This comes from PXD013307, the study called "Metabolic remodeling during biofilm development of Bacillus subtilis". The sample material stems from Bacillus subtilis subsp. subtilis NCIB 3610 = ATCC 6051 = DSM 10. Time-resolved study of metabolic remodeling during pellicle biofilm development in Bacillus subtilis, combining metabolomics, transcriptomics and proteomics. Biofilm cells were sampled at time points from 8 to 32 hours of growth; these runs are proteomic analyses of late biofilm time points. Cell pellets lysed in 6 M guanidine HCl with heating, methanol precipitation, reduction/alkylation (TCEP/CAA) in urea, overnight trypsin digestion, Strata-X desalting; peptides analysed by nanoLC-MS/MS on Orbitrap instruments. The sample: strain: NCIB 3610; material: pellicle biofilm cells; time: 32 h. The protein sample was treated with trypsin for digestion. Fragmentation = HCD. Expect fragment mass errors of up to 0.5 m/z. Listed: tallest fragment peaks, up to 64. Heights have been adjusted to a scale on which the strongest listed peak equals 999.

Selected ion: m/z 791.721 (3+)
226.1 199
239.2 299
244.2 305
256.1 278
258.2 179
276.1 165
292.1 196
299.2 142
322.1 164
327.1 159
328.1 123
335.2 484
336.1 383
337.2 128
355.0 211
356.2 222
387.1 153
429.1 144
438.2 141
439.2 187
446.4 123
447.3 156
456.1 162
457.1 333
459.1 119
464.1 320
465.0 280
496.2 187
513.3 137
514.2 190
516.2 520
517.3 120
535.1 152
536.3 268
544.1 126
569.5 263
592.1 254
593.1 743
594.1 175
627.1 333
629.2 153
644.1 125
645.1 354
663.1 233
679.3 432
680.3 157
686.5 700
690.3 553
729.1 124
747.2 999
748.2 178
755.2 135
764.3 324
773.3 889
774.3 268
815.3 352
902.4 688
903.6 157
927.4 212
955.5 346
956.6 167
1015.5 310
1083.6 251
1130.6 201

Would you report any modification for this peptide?
Yes. Modification list: carbamidomethylation on C9.

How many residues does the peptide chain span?
Peptide length = 19 residues.

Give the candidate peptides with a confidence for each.
#1 VRPYYIYQC[Carbamidomethyl]DLSEGIGHFR, 0.99

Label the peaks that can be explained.
b2 256.1, y2 322.1, b3-H2O 335.2, y3 459.1, y4 or b4 516.2, y5 629.2, b5 679.3, b5 M+1 680.3, y6 686.5, y7 815.3, y8 902.4, y8 M+1 903.6, a7 927.4, b7 955.5, b7 M+1 956.6, y9 1015.5, b8 1083.6, y10 1130.6